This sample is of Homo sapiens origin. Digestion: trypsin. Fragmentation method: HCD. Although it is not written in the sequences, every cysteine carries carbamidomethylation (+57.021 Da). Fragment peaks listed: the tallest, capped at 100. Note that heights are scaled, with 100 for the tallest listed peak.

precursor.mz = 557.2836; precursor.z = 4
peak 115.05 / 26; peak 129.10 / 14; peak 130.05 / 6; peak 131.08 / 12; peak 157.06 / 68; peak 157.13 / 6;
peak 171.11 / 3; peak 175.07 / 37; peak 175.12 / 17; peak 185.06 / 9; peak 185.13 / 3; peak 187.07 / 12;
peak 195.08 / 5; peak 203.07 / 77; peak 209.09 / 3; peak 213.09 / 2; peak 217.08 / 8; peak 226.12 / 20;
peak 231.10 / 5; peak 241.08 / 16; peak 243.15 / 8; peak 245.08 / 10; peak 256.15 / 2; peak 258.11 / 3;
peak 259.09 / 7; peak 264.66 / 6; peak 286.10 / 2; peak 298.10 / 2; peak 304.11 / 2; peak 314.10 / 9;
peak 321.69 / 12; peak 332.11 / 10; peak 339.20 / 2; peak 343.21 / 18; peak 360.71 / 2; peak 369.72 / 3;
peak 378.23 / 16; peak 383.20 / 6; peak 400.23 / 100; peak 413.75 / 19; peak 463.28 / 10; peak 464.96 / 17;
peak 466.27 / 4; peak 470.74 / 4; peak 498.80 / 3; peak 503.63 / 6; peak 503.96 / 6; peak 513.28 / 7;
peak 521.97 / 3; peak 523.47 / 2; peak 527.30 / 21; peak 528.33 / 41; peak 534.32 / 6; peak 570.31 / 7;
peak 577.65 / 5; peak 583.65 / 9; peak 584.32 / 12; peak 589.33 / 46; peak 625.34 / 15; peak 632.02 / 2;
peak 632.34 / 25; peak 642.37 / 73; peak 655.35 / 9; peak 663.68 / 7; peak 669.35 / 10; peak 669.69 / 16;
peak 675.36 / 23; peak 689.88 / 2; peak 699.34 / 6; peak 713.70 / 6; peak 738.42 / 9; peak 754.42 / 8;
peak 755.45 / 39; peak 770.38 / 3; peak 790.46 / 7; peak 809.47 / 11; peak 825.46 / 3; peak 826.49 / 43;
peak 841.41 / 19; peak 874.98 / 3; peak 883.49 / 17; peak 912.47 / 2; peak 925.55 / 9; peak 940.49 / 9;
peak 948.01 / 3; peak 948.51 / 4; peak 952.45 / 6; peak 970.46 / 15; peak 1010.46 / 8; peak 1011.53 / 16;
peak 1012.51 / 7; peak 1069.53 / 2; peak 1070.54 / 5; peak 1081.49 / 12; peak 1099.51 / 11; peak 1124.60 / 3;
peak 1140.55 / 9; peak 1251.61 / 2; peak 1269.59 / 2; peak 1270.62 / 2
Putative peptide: SDEEGQ[Deamidated]ALRGDAAVALNKGPAR
How sure: 0.99
PTMs: deamidation on Q6 | Formula: C91H152N30O35 | Mass error: +0.7 ppm | Bonds covered: 16 of 21 | Protein match: Ras-related protein Rab-17 (RAB17, Q9H0T7) | Taxon: Homo sapiens | Order not fixed by the main ion series: G5-Q6, L8-D11, P20-A21
Peak annotations: y1 +R = 175.12 | y3 +PA = 343.21 | y4 +G = 400.23 | y5 +K = 528.33 | y5++ = 264.66 | y6 +N = 642.37 | y6++ = 321.69 | y7 +L = 755.45 | y7++ = 378.23 | y8 +A = 826.49 | y8++ = 413.75 | y9 +V = 925.55 | y9++ = 463.28 | y10++ +A = 498.80 | y11++ +A = 534.32 | y15+++ = 503.63 | y16++ +A = 790.46 | y16+++ = 527.30 | y18++ +GQ[Deamidated] = 883.49 | y18+++ = 589.33 | y19++ +E = 948.01 | y19+++ = 632.34 | y20+++ +E = 675.36 | y21+++ +D = 713.70 | b2 +SD = 203.07 | b3 +E = 332.11 | y4-NH3 = 383.20 | y5-NH3++ = 256.15 | y6-NH3 = 625.34 | y7-NH3 = 738.42 | y7-NH3++ = 369.72 | y8-NH3 = 809.47 | y14-NH3++ = 689.88 | y18-NH3++ = 874.98 | b2-H2O = 185.06 | b3-H2O = 314.10 | a2 = 175.07 | a3 = 304.11 | internal AL-CO = 157.13 | internal AV = 171.11 | internal AL = 185.13 | internal EG = 187.07 | internal DE-CO = 217.08 | internal GPA = 226.12 | internal EE-CO = 231.10 | internal EE-H2O = 241.08 | internal NK = 243.15 | internal DE = 245.08 | internal GQ[Deamidated]A = 258.11 | internal EE = 259.09 | y15+++ isotope = 503.96 | y19++ isotope = 948.51